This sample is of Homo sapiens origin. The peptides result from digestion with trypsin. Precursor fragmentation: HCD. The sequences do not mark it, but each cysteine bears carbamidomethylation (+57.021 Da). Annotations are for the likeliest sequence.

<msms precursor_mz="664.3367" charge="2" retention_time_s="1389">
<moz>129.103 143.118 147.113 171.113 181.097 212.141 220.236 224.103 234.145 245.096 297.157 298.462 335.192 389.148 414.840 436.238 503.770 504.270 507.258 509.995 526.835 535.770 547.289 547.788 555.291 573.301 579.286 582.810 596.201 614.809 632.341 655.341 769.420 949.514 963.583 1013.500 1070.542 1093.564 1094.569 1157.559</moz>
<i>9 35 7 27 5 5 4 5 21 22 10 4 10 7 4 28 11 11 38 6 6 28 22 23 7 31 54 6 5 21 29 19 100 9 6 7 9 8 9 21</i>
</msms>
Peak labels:
  147.113 y1 +K
  234.145 y2 +S
  335.192 y3 +T
  436.238 y4 +T
  573.301 y5 +H
  769.420 y7 +PV
  1013.500 y9 +PM[Oxidation]
  507.258 y9++
  1070.542 y10 +G
  535.770 y10++
  1157.559 y11 +S
  579.286 y11++
  614.809 y12++ +A
  171.113 b2 +VA
  129.103 y1-H2O
  555.291 y5-H2O
  949.514 y9-CH4SO
  503.770 y10-CH4SO++
  1093.564 y11-CH4SO
  547.289 y11-CH4SO++
  297.157 b4-H2O
  143.118 a2
  632.341 p-CH4SO++
  245.096 PM[Oxidation] internal
  389.148 SGPM[Oxidation] internal
  504.270 y10-CH4SO++ iso1
  547.788 y11-CH4SO++ iso1
  1094.569 y11-CH4SO iso1
Potential peptides:
1. VASGPM[Oxidation]PVHTTSK (0.99)
Modified residues: oxidation on M6; Formula: C56H94N16O19S; Calculated monoisotopic mass: 1326.6602 Da; Cleavages seen: 10 of 12; Precursor neutral mass: 1326.659 Da; Order not shown by the fragments: P5-M6, P7-V8